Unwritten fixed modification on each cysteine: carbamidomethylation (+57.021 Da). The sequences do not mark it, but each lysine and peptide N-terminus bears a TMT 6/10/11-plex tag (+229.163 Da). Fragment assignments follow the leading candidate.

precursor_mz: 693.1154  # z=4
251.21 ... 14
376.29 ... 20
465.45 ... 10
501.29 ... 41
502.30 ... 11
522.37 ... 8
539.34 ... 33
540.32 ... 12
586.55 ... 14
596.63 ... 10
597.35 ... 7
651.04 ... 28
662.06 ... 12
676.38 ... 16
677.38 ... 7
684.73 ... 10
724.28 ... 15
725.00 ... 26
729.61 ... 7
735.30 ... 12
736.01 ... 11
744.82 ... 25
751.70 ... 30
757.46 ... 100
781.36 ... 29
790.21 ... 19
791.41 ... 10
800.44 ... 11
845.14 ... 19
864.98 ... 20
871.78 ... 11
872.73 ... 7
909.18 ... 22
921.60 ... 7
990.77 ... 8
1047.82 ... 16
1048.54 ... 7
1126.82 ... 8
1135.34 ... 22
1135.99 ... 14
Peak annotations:
- b(2)^2, 251.21
- y(1), 376.29
- b(6)^2, 465.45
- b(2), 501.29
- b(2) M+1, 502.30
- y(2), 539.34
- y(2) M+1, 540.32
- b(8)^2, 586.55
- b(9)^2, 651.04
- y(8)^2, 662.06
- y(3), 676.38
- b(10)^2, 724.28
- y(9)^2, 735.30
- y(16)^3, 757.46
- b(11)^2, 781.36
- b(12)^2, 845.14
- b(13)^2, 909.18
- b(14)^2, 990.77
- b(15)^2, 1047.82
- y(16)^2, 1135.34
Matches:
1. RDPPAYIEEFLQQYNHYK - confident, 99%
Modifications: only the fixed ones | Calculated mass: 2768.4328 Da | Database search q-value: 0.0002 | Neutral mass: 2768.432 Da | Stretches of unproven order: R1-D2, P3-Y6, I7-E8

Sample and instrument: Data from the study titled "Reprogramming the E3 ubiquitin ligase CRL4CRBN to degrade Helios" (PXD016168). Taxonomy: Homo sapiens. Proteins were subjected to digestion with trypsin. The peptide ions were fragmented by CID; the mass spectrometer was Orbitrap Fusion Lumos. Fragment m/z values are accurate only to about 0.5.